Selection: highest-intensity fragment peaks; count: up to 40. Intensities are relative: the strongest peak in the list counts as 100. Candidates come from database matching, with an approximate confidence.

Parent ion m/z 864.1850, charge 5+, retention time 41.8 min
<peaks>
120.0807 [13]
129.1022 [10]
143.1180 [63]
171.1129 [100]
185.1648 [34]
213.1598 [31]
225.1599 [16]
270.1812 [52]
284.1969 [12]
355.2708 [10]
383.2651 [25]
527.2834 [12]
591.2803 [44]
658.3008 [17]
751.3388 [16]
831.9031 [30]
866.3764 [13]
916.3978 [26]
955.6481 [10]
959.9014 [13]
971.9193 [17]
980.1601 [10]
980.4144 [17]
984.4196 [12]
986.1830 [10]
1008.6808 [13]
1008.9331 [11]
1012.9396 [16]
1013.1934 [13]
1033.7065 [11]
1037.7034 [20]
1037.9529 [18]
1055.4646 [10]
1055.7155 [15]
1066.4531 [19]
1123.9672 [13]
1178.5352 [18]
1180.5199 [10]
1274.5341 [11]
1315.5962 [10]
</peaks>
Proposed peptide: VAVIVSNDHAGKLC[Carbamidomethyl]GAC[Carbamidomethyl]GNFDGDQTNDWHDSQEKPAM[Oxidation]EK
Estimated probability: 0.90
Monoisotopic mass: 4315.8957 Da | Bonds covered: 10 of 38 | Protein match: IgGFc-binding protein (FCGBP, Q9Y6R7) | Observed mass: 4315.889 Da | Order not fixed by the main ion series: V1-A2, V5-F20, G22-Q24, T25-D27, D30-K34, P35-K39
Annotated peaks: 171.1129 (b2) | 143.1180 (a2) | 270.1812 (b3) | 591.2803 (y5) | 185.1648 (int. VI-CO) | 213.1598 (int. VI) | 916.3978 (y15++) | 383.2651 (b4) | 1066.4531 (y18++) | 1178.5352 (y10) | 658.3008 (y11++) | 971.9193 (y16-NH3++) | 751.3388 (y12++) | 120.0807 (F immonium) | 1123.9672 (y19++) | 527.2834 (y5-CH4SO) | 284.1969 (int. AVI) | 129.1022 (y1-H2O) | 1315.5962 (y11) | 355.2708 (a4)

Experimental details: This one is from Homo sapiens. The sample: clinical group: histologically normal; time: fetal; material: gut; extract: basic reversed-phase peptide fractionation; method: basic reversed-phase fractionation, LTQ Orbitrap Elite; fraction: 07. The digesting enzyme was trypsin. Fragmentation | HCD.